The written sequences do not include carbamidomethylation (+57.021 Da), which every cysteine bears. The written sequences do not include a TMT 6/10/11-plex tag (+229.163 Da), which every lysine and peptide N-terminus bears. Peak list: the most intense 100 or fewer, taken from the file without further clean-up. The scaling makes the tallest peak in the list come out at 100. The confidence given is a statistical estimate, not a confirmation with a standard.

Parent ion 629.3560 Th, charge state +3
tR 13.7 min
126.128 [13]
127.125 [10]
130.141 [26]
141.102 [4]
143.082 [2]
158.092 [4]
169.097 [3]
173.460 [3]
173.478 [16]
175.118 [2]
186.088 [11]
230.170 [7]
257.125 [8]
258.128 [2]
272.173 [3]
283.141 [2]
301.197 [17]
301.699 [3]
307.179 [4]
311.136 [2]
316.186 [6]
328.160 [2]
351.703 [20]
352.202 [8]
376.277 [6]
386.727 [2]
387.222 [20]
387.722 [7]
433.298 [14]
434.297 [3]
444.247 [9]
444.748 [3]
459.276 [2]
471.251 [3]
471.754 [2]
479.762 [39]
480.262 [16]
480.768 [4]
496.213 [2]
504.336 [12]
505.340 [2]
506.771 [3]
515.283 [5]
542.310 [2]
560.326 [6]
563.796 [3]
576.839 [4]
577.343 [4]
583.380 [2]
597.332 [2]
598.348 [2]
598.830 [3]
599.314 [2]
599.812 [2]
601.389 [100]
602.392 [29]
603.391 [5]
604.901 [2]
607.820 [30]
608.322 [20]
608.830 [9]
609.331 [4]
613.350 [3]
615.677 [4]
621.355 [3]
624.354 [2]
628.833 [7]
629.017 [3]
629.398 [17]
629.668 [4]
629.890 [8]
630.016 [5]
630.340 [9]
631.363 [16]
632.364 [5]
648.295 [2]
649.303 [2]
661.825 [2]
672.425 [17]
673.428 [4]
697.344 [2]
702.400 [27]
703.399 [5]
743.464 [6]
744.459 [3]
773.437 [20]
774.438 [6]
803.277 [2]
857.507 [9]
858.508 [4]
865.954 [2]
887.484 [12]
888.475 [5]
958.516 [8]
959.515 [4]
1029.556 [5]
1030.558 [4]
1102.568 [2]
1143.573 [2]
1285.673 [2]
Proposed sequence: SAATAAANAANAAPAGK (0.99)
Modifications: only the fixed ones
Monoisotopic mass: 1885.0423 Da
Error: +2.0 ppm
Explained intensity: 55%
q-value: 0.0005
Precursor neutral mass: 1885.046 Da
Ion assignments: 601.389 = y4 | 602.392 = y4 isotope | 702.400 = b6 | 130.141 = tag reporter | 773.437 = b7 | 301.197 = y4++ | 672.425 = y5 | 631.363 = b5 | 433.298 = y2 | 126.128 = tag reporter | 887.484 = b8 | 504.336 = y3 | 186.088 = int. AN | 127.125 = tag reporter | 857.507 = y7 | 257.125 = int. AAN | 958.516 = b9 | 230.170 = tag ion | 774.438 = b7 isotope | 560.326 = b4 | 743.464 = y6 | 376.277 = y1 | 1029.556 = b10 | 632.364 = b5 isotope | 703.399 = b6 isotope | 603.391 = y4 2nd isotope | 959.515 = b9 isotope | 858.508 = y7 isotope | 158.092 = int. AN-CO | 1030.558 = b10 isotope | 141.102 = int. AP-CO | 673.428 = y5 isotope | 613.350 = b5-H2O | 301.699 = y4++ isotope | 169.097 = int. AP | 505.340 = y3 isotope | 459.276 = b3 | 1285.673 = b13 | 143.082 = int. AA | 328.160 = int. AAAN | 542.310 = b4-H2O | 258.128 = int. AAN isotope | 583.380 = y4-H2O

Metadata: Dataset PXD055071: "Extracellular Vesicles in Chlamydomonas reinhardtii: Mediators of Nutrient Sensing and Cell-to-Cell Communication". Source organism: Chlamydomonas reinhardtii. Recorded for this sample: material: extracellular vesicles from culture medium. enzyme=trypsin. Acquired on Orbitrap Fusion with HCD.